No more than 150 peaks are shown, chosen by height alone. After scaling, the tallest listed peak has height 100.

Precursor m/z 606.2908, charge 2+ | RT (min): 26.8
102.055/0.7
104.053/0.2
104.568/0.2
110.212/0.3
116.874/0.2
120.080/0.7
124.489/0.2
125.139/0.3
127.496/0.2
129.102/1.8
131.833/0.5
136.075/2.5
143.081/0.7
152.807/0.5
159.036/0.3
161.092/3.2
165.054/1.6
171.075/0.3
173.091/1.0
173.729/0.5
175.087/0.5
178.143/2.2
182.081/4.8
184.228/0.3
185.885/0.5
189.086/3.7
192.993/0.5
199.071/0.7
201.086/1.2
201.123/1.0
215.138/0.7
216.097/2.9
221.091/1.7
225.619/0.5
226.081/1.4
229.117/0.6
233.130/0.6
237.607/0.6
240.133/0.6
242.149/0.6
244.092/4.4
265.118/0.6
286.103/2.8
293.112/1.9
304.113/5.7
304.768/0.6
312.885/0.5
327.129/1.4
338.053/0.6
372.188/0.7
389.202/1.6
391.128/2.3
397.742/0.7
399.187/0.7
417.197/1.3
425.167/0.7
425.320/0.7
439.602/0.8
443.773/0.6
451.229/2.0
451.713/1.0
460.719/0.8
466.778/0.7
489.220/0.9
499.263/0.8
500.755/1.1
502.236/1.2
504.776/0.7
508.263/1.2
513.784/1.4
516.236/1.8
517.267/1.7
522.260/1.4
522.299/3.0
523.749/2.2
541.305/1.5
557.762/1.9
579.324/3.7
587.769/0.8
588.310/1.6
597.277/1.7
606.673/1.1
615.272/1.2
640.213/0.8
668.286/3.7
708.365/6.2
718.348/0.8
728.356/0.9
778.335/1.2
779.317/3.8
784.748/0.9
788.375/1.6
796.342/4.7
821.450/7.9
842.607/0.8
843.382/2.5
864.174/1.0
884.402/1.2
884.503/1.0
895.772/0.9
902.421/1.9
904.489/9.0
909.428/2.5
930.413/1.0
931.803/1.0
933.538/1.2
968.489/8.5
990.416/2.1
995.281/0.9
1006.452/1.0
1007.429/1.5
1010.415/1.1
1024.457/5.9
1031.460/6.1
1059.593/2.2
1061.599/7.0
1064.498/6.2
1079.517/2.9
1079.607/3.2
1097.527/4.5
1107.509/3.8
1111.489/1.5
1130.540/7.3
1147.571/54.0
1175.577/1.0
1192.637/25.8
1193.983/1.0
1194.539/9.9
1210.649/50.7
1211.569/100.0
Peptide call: NEM(ox)IEKREF - very likely, 90%
Modifications: oxidation on M3; Backbone bonds with an ion: 7 of 8; Protein's organism: Homo sapiens; Order taken from the database: R7-E8
Explained peaks:
y3	451.229
y4	579.324
y5	708.365
y6	821.450
y7	968.489
y8	1097.527
b2	244.092
b3	391.128
b8^2	523.749
y7-CH4SO	904.489
y8-H2O	1079.517
b2-H2O	226.081
b3-CH4SO	327.129
a2	216.097
precursor	1211.569
E immonium	102.055
M immonium	104.053
F immonium	120.080
Another precursor seems to contribute: TSDLQDKNEY [z=2] - y1 182.081, b2 189.086, b3 304.113, b4 417.197, y3 425.167, y5 668.286, b7 788.375, y6 796.342, b8 902.421, y7 909.428, y8 1024.457, b9 1031.460, y9 1111.489

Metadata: Organism(s): Homo sapiens. Recorded for this sample: strain: C8166; material: T cell line cells; treatment: HIV-1 IIIB infection; extract: HLA class I-bound peptides (W6/32 immunoprecipitation). Keep in mind that nobody digested this sample with a protease before measuring it. Analysis was carried out on Orbitrap Fusion Lumos.